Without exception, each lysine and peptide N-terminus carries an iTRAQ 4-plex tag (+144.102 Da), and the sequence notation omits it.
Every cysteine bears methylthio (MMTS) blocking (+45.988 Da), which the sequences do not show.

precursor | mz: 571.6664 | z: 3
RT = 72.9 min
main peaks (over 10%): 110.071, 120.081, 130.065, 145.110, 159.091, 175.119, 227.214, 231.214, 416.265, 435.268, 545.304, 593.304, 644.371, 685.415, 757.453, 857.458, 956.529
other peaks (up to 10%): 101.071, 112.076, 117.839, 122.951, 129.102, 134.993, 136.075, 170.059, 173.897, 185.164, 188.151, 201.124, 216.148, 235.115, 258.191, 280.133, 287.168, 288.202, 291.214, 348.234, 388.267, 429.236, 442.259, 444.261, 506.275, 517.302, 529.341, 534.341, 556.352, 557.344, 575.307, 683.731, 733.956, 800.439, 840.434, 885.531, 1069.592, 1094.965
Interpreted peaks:
H immonium 110.07
F immonium 120.08
intact tag 145.11
y1 175.12
a1 188.15
int(SL) 201.12
b1 216.15
y2 288.20
a3 388.27
b3 416.27
y7^2 429.24
y3 435.27
b4 545.30
b5 644.37
y5 685.42
b6 757.45
y6 800.44
y7-NH3 840.43
y7 857.46
y8 956.53
Candidate: ASLEVLVGDLHFLR
Chance of being right: 99%
PTMs: only the fixed ones | Theoretical neutral mass: 1711.9743 Da | Mass error: +1.8 ppm | Share of listed intensity explained: 68% | Backbone bonds with an ion: 11 of 13 | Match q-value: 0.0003 | Measured neutral mass: 1711.977 Da

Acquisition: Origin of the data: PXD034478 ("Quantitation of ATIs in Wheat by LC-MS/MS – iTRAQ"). The study's record names Triticum aestivum and Triticum turgidum subsp. durum. Enzymatic digestion was performed using trypsin. Acquired on Q Exactive HF.